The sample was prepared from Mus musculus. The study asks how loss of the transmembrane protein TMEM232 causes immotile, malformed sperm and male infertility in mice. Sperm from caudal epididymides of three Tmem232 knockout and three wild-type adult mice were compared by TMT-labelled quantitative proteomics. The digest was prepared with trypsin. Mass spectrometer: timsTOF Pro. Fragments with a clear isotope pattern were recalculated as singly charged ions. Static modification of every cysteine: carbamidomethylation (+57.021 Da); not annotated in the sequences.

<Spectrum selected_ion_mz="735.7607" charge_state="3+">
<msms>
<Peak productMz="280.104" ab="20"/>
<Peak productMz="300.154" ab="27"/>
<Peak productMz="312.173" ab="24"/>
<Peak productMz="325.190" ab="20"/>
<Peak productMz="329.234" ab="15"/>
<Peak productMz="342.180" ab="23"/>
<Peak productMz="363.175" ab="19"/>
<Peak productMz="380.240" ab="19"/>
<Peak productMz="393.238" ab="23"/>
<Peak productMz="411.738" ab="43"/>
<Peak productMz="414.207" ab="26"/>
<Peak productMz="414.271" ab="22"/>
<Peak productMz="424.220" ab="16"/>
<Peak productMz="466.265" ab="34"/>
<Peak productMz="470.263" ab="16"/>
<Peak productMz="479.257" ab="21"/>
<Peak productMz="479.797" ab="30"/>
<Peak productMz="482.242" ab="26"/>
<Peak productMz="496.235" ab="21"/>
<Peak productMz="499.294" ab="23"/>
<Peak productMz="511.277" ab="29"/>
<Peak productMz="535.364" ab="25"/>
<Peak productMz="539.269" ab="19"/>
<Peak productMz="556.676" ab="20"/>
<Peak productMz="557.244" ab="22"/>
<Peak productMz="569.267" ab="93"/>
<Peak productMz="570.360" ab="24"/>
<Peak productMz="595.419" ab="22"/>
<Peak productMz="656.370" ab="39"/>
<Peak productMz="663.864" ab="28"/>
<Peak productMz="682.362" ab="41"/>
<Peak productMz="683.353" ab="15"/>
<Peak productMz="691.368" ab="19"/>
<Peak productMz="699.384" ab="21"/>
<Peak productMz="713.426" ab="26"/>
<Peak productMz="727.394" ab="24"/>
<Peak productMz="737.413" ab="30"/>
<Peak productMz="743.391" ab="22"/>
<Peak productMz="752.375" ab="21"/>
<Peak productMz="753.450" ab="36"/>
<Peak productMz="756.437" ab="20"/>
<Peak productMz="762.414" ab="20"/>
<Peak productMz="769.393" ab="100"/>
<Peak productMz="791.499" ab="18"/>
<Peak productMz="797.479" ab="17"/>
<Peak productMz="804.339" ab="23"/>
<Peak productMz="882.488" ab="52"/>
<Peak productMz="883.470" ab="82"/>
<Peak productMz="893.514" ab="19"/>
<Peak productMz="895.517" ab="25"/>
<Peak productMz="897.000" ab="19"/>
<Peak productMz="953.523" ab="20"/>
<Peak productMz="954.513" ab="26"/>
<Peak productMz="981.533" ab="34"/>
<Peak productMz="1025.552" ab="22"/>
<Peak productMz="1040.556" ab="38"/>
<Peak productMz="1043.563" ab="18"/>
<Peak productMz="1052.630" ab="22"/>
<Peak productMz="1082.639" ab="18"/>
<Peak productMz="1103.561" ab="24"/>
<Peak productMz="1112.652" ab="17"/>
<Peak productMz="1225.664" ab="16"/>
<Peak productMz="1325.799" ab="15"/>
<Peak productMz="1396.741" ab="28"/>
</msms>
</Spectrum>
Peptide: VLLSPLSVATALSALSLGAEHR
P(correct): 90%
Chemical formula: C98H169N27O30; Calculated monoisotopic mass: 2204.2529 Da; Matched intensity: 22%; Bonds covered: 9 of 21; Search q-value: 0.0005; Protein: Pigment epithelium-derived factor (Serpinf1, P97298); Protein's organism: Mus musculus; Residues the ladder does not order: V1-S4, P5-V8, A9-A11, L17-E20, H21-R22
Annotated peaks: 312.173 = y2 | 682.362 = y6 | 752.375 = y7-NH3 | 769.393 = y7 | 791.499 = b8-H2O | 882.488 = y8 | 897.000 = y18²⁺ | 953.523 = y9 | 1040.556 = y10 | 1052.630 = b11 | 1396.741 = y14